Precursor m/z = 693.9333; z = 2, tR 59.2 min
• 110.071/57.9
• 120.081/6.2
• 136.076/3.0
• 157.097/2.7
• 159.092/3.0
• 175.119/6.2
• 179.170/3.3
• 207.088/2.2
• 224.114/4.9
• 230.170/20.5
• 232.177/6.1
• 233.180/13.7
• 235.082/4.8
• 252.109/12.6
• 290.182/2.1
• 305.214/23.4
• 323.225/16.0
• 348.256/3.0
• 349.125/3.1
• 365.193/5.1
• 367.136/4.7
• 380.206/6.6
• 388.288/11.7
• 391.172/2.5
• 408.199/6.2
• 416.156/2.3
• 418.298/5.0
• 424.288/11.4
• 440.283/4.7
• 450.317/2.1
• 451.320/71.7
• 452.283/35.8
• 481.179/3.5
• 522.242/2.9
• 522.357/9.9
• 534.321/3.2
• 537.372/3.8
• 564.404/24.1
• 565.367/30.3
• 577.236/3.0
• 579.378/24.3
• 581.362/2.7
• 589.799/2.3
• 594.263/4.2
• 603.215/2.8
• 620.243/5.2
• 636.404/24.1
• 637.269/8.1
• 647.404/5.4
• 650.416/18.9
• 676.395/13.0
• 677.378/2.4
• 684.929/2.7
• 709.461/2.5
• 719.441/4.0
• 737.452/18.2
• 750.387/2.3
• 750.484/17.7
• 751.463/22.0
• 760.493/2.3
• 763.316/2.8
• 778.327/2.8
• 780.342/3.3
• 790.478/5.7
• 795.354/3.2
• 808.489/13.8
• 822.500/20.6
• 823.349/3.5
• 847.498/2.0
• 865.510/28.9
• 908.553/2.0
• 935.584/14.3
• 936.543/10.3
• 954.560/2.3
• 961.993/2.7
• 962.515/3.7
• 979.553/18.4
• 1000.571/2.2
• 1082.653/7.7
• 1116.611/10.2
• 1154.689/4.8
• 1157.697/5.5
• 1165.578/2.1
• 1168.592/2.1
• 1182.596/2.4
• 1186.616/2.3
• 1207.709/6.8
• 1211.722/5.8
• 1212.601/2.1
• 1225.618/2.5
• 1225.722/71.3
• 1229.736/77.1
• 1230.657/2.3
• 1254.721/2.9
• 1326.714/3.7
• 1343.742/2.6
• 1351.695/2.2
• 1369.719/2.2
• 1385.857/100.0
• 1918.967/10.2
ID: [+304.2071]-FLATAGAK[+304.2071]
ID confidence: very high
Could also be: nothing close
Mods: a TMTpro tag on the N-terminus and a TMTpro tag on K8
Calculated monoisotopic mass: 1385.8528 Da
Explained intensity: 37%
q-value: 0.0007
Protein: Aconitate hydratase, mitochondrial (Aco2, Q9ER34)
Protein's organism: Rattus norvegicus
Order taken from the database: none
Fragment ions: immonium F at 120.081, tag ion at 305.214, a1 at 424.288, y1 at 451.320, b1 at 452.283, y2 at 522.357, a2 at 537.372, b2 at 565.367, y3 at 579.378, b3 at 636.404, y4 at 650.416, prec-H2O++ at 684.929, a4 at 709.461, b4-H2O at 719.441, b4 at 737.452, y5 at 751.463, b5-H2O at 790.478, b5 at 808.489, y6 at 822.500, b6-H2O at 847.498, b6 at 865.510, a7 at 908.553, y7 at 935.584, b7 at 936.543

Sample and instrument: Organism of origin: Rattus norvegicus. Sample conditions: material: hippocampus; time: aged (70 weeks old at start); tmt mix: ethanol gavage and water gavage rats; fraction: 21. The protease here was trypsin. Mass spectrometer: Q Exactive HF.